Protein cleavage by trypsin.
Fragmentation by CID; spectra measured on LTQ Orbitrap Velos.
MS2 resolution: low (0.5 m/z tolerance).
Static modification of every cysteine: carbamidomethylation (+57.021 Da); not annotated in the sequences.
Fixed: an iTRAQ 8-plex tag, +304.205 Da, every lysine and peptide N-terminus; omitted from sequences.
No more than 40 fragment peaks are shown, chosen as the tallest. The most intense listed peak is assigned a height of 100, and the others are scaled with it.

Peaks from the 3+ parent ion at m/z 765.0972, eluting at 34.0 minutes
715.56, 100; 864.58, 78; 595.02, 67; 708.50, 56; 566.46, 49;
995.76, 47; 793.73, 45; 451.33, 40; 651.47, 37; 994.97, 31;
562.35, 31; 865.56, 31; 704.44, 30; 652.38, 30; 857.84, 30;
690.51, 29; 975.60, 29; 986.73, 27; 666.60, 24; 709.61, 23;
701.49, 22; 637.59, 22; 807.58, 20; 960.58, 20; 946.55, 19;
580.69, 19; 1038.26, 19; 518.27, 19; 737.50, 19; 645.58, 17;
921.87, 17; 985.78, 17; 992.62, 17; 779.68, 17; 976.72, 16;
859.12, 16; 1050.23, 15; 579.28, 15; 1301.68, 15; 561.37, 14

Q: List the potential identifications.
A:
#1 QRDELGQGLQGVEQK, probability 99%

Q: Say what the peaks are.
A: 451.33 y1 | 561.37 y2-H2O or a2 | 562.35 y2-NH3 | 566.46 b7²⁺ | 579.28 y2 | 595.02 b8²⁺ | 651.47 b9²⁺ | 690.51 y3-H2O | 704.44 b3 | 708.50 y3 | 709.61 y3 13C | 715.56 b10²⁺ | 793.73 b12²⁺ | 807.58 y4 | 857.84 b13²⁺ | 864.58 y5 | 865.56 y5 13C | 946.55 b5 | 975.60 y6-NH3 or a6 | 992.62 y6 | 1301.68 b9

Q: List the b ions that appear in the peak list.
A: b3, b5, b7, b8, b9, b10, b12 and b13.